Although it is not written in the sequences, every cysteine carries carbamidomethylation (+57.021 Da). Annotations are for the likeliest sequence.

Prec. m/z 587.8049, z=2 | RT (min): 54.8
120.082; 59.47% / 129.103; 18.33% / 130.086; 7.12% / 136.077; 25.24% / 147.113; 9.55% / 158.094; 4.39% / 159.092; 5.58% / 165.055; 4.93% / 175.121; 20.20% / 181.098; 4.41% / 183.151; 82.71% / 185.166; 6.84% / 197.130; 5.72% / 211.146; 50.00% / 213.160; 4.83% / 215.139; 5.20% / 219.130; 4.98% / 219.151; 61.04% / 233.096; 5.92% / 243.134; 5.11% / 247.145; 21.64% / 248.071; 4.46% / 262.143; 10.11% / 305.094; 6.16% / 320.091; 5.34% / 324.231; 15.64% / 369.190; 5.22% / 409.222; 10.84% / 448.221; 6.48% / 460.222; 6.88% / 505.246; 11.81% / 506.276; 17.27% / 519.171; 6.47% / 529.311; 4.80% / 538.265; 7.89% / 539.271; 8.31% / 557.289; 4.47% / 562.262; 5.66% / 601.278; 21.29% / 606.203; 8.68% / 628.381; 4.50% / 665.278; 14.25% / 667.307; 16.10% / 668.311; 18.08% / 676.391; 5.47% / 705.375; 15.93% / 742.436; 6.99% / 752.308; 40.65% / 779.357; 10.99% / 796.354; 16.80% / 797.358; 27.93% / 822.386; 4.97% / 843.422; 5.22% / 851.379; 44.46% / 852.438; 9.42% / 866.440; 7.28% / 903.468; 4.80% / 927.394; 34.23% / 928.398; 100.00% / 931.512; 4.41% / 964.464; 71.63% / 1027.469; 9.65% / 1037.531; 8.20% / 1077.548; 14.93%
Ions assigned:
* 147.113 = y1 +K
* 262.143 = y2 +D
* 448.221 = y3 +W
* 505.246 = y4 +G
* 665.278 = y5 +C
* 752.308 = y6 +S
* 851.379 = y7 +V
* 964.464 = y8 +I
* 1077.548 = y9 +I
* 211.146 = b2 +PI
* 324.231 = b3 +I
* 129.103 = y1-H2O
* 130.086 = y1-NH3
* 183.151 = a2
* 305.094 = int SCG
* 519.171 = int CGWD
* 159.092 = immonium W
Rank 1: PIIVSCGWDK (confidence 99%)
Modifications: only the fixed ones
Elemental formula: C53H83N13O15S
Calculated mass: 1173.5852 Da
Protein match: Small ribosomal subunit protein RACK1 (RACK1, P63244)
Observed mass: 1173.595 Da

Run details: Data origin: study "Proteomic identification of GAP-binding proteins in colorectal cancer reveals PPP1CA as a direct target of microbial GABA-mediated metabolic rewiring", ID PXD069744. The sample was obtained from Homo sapiens. Sample conditions: strain: RKO; material: cell lysate; health: colorectal cancer; treatment: glyceraldehyde 3-phosphate. Digestion: trypsin. The peptide ions were fragmented by HCD; the mass spectrometer was Orbitrap Fusion Lumos.